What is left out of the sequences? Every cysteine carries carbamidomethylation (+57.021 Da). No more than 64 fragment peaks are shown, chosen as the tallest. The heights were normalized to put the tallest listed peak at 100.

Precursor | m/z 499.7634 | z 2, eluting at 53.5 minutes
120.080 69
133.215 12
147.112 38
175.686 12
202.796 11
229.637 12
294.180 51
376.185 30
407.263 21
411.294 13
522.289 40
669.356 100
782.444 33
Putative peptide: ESIFDIFK (99%)
Modified residues: none
Calculated mass: 997.5120 Da
Mass error: +0.2 ppm
Intensity explained: 87%
Stretches of unproven order: E1-S2
Matched peaks: 147.112 y(1); 294.180 y(2); 407.263 y(3); 522.289 y(4); 669.356 y(5); 782.444 y(6); 376.185 internal IFD; 120.080 F immonium

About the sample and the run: Protein cleavage by trypsin. Measured on Orbitrap Exploris 480 (HCD).